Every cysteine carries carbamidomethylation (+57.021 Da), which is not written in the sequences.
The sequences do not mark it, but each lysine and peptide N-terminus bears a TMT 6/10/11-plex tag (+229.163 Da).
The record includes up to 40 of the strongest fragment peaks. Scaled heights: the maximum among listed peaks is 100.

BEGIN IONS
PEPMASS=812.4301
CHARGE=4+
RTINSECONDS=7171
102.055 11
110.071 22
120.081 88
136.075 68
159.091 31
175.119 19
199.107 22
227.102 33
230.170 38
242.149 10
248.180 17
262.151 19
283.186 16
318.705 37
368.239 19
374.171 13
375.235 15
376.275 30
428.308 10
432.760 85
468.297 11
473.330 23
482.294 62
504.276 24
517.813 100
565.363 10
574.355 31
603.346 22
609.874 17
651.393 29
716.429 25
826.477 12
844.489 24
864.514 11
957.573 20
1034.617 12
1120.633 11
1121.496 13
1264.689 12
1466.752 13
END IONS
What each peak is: 175.119 [y1 +R], 262.151 [y2 +S], 375.235 [y3 +I], 504.276 [y4 +E], 603.346 [y5 +V], 716.429 [y6 +L], 844.489 [y7 +Q], 957.573 [y8 +L], 1120.633 [y9 +Y], 1264.689 [y11 +GS], 1466.752 [y13 +SN(deam)], 428.308 [b2 +VV], 565.363 [b3 +H], 283.186 [b3²⁺], 318.705 [b4²⁺ +A], 368.239 [b5²⁺ +V], 864.514 [b6 +E], 432.760 [b6²⁺], 482.294 [b7²⁺ +V], 1034.617 [b8 +A], 517.813 [b8²⁺], 574.355 [b9²⁺ +L], 609.874 [b10²⁺ +A], 826.477 [b14²⁺], 651.393 [b11-H2O²⁺], 242.149 [LQ internal], 102.055 [immonium E], 110.071 [immonium H], 120.081 [immonium F], 136.075 [immonium Y], 230.170 [tag ion]
Possible sequences:
  VVHAVEVALATFNAESN(deam)GSYLQLVEISR 40%
  another sequence or form 60%

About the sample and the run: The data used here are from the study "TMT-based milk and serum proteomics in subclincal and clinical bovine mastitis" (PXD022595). Sample organism: Bos taurus. The sample: material: serum. The peptides come from proteins digested with trypsin. The mass spectrometer was Q Exactive.